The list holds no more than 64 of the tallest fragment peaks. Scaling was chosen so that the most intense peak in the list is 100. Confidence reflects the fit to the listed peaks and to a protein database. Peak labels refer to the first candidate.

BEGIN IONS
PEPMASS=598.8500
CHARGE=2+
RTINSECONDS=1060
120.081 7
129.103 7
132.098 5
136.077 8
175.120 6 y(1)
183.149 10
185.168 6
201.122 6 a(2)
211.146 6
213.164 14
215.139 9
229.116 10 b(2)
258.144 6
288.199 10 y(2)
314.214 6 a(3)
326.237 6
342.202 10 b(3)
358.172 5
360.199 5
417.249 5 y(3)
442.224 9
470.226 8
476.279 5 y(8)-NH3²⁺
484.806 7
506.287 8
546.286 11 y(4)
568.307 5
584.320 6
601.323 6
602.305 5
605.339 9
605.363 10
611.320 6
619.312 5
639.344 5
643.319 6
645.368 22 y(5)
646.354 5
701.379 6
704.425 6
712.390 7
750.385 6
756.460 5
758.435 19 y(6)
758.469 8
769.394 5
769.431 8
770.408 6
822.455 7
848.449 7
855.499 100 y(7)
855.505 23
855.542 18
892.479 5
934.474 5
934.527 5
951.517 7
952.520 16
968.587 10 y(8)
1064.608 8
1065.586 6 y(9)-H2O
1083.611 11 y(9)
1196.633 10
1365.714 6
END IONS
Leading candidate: IDLPIVEELR (confidence 0.99)
Modified residues: none
Calculated monoisotopic mass: 1195.6812 Da
Precursor mass error: +3.5 ppm
Matched intensity: 39%
Cleavages seen: 9 of 9
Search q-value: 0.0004
Protein: Protein MEMO1 (A0A0K0EIH8)
Position in protein: 103-112
Protein's organism: Strongyloides stercoralis
Order not fixed by the main ion series: none

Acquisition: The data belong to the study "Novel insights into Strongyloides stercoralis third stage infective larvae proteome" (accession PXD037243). Taxonomy: Strongyloides stercoralis. Sample details: material: infective third-stage larvae (iL3); time: 3 days agar plate culture; extract: RapiGest SF in TEAB lysate, tryptic digest. For digestion, trypsin was used. The spectra were recorded on TripleTOF 5600.